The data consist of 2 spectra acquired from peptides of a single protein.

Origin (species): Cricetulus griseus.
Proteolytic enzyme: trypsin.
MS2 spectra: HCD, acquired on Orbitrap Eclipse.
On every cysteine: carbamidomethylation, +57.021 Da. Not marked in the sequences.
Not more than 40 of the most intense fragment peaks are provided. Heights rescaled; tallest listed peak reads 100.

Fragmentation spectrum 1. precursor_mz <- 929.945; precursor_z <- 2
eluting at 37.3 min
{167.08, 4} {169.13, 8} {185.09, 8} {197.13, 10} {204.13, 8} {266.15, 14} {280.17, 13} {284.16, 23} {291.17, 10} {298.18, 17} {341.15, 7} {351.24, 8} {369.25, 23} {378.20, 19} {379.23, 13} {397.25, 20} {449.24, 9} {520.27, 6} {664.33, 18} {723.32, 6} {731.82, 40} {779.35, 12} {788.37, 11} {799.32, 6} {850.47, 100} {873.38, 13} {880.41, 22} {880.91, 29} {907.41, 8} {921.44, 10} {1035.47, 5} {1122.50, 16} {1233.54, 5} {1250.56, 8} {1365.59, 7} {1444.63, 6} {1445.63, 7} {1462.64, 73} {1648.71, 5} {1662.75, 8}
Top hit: VPSLPDQSQQDGSAASSGK (prob. 99%)
Interpreted peaks:
mz,ion
167.08,internal PS-H2O
169.13,a2+
185.09,internal PS
197.13,b2+
204.13,y2+
266.15,b3-H2O+
280.17,internal PSL-H2O
284.16,b3+
291.17,y3+
298.18,internal PSL
341.15,internal PDQ
369.25,a4+
378.20,y4+
379.23,b4-H2O+
397.25,b4+
449.24,y5+
520.27,y6+
664.33,y8+
723.32,y15-NH3++
731.82,y15++
779.35,y9+
788.37,y16++
880.41,y18++
880.91,y18++ isotope
907.41,y10+
921.44,parent-NH3++
1035.47,y11+
1122.50,y12+
1233.54,y13-NH3+
1250.56,y13+
1365.59,y14+
1444.63,y15-H2O+
1445.63,y15-NH3+
1462.64,y15+
1662.75,y17+

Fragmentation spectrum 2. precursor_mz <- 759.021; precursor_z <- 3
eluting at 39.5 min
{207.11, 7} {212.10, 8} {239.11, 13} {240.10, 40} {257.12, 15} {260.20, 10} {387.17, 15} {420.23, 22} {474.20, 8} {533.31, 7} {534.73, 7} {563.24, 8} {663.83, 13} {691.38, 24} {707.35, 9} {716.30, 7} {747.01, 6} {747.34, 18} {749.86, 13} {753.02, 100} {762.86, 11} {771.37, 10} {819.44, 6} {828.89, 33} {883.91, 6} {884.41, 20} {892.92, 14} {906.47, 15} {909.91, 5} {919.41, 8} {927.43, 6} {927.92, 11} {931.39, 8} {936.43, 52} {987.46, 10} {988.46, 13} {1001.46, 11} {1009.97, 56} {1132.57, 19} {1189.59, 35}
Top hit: QQFSQDQSHGPESQGTICLK (prob. 99%)
Interpreted peaks:
mz,ion
239.11,b2-H2O+
240.10,b2-NH3+
257.12,b2+
260.20,y2+
387.17,b3-NH3+
420.23,y3+
474.20,b4-NH3+
533.31,y4+
534.73,b9-H2O++
563.24,b10-H2O++
663.83,y12++
691.38,y6+
707.35,y13++
716.30,b6-H2O+
753.02,parent-H2O+++
762.86,y14-NH3++
771.37,y14++
819.44,y7+
828.89,y15++
883.91,y16-H2O++
884.41,y16-NH3++
892.92,y16++
906.47,y8+
919.41,b17-H2O++
927.43,y17-H2O++
927.92,y17-NH3++
931.39,b8-H2O+
936.43,y17++
1001.46,y18-NH3++
1009.97,y18++
1132.57,y10+
1189.59,y11+

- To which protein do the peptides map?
  Nucleolar and spindle-associated protein 1 (Nusap1, G3H104).

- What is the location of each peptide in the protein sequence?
  VPSLPDQSQQDGSAASSGK (132-150), QQFSQDQSHGPESQGTICLK (250-269).

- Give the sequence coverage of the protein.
  39 of 448 residues covered (9%).